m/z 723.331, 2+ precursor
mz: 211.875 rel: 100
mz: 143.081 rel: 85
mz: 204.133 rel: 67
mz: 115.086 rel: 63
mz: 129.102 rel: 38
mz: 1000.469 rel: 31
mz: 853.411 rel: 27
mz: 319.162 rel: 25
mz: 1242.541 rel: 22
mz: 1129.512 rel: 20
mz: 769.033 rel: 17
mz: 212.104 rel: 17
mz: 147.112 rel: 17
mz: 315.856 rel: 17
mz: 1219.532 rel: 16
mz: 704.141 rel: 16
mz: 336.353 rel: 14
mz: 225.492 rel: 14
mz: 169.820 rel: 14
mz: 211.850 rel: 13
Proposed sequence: AASSEFYNKEDGK, probability 0.99
Modifications: none; Molecular formula: C62H92N16O24; Monoisotopic mass: 1444.6470 Da; Bond coverage: 7 of 12; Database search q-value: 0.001; Source protein: Enolase (eno, P37869); Position in protein: 243-255; Organism: Bacillus subtilis; Residues the ladder does not order: Y7-E10
Interpreted peaks:
ion	m/z
a2	115.086
y1-H2O	129.102
b2	143.081
y1	147.112
y2	204.133
b3-H2O	212.104
y3	319.162
y7	853.411
y8	1000.469
y9	1129.512
b11	1242.541

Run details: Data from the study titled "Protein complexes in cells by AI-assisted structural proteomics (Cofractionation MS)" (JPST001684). Species of origin: Bacillus subtilis subsp. subtilis str. 168. Experimental condition: strain: 168. The sample was digested using trypsin. The peptides were measured on Q Exactive.